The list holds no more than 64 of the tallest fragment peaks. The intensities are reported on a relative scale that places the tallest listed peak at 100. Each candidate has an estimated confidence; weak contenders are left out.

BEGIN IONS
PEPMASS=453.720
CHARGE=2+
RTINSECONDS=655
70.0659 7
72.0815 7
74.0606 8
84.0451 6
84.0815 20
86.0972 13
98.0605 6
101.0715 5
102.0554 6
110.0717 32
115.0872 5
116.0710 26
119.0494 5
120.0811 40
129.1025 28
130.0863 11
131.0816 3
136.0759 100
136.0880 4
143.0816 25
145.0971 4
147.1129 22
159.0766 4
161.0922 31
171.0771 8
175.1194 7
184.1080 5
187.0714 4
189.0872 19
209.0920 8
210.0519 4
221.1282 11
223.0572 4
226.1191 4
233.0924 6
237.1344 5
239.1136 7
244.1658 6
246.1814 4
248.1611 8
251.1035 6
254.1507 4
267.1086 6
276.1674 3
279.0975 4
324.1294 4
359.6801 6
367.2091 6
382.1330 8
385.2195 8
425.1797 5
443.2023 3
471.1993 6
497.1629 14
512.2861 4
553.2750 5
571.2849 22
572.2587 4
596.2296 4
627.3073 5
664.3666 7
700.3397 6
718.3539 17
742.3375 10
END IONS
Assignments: 74.06 [T immonium], 84.05 [E-H2O immonium], 84.08 [K-NH3 immonium], 102.06 [E immonium], 110.07 [H immonium], 120.08 [F immonium], 129.10 [y1-H2O], 130.09 [y1-NH3], 147.11 [y1], 161.09 [a2], 171.08 [b2-H2O], 189.09 [b2], 248.16 [y2], 324.13 [GEH internal], 359.68 [y6 2+], 367.21 [y3-H2O], 385.22 [y3], 425.18 [GEHT internal], 471.20 [FGEH internal], 553.28 [y5-H2O], 571.28 [y5], 700.34 [y6-H2O], 718.35 [y6]
Likeliest peptide: STFGEHTK (confidence 0.99)
Formula: C39H59N11O14
Theoretical neutral mass: 905.4243 Da
Share of listed intensity explained: 47%
Bond coverage: 5 of 7
Source protein: Actin-interacting protein 1 (unc-78, Q11176)
Stretches of unproven order: S1-T2, G4-E5

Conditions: Organisms in this study: Caenorhabditis elegans and Homo sapiens. The peptides result from digestion with trypsin. Acquisition: HCD on Q Exactive HF.